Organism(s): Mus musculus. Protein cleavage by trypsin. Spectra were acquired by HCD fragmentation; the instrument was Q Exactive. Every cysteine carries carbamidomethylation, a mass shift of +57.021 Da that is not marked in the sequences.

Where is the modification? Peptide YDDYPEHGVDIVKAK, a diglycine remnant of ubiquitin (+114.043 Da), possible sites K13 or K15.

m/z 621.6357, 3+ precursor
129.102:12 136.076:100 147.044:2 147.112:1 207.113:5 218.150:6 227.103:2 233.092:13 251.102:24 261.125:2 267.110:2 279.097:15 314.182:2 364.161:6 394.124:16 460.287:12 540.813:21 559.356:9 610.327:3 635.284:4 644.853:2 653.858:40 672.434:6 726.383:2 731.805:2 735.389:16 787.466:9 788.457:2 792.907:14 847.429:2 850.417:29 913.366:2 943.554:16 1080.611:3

Supporting ion data: y1 at 147.112 and y2 at 218.150. Fit: K13, not K15. The peptide is YDDYPEHGVDIVK[GG]AK, with the modification on K13.

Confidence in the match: near certain, 99%
Assignments:
y1-H2O 129.102
Y immonium 136.076
y1 147.112
y2 218.150
int PE 227.103
a2 251.102
int YP 261.125
int EH 267.110
b2 279.097
int K[GG]A 314.182
int PEH 364.161
b3 394.124
y3 460.287
y9²⁺ 540.813
y4 559.356
y11-H2O²⁺ 644.853
y11²⁺ 653.858
y5 672.434
y12-H2O²⁺ 726.383
y12²⁺ 735.389
y6 787.466
y13²⁺ 792.907
y14²⁺ 850.417
y8 943.554
y9 1080.611